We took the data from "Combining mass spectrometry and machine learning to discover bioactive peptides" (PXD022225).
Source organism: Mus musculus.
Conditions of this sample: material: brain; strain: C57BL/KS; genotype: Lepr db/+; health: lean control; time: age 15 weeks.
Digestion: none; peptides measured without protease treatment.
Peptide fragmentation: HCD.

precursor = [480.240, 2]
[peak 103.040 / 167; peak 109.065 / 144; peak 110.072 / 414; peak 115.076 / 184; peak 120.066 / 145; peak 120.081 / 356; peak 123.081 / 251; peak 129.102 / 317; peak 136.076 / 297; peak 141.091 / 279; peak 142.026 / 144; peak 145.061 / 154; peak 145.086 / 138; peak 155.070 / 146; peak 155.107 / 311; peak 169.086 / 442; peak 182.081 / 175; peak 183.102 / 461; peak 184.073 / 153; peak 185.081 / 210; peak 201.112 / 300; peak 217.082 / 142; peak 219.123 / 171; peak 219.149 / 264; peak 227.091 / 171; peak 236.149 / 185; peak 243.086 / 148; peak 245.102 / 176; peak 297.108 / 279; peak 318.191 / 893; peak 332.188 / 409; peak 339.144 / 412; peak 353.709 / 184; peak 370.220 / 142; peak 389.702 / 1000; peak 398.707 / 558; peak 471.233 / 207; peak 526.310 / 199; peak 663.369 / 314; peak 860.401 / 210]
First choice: VNRVGHDY (very high)
Intensity explained: 32%
Protein: Versican core protein (Vcan, Q62059)
Protein positions: 3178-3185
Species: Mus musculus
Order not shown by the fragments: N2-R3, V4-G5
Ions assigned: 110.07 (imm H) | 136.08 (imm Y) | 182.08 (y1) | 297.11 (y2) | 332.19 (b6^2+) | 370.22 (b3) | 389.70 (b7^2+) | 471.23 (p-H2O^2+) | 526.31 (b5) | 663.37 (b6) | 860.40 (y7)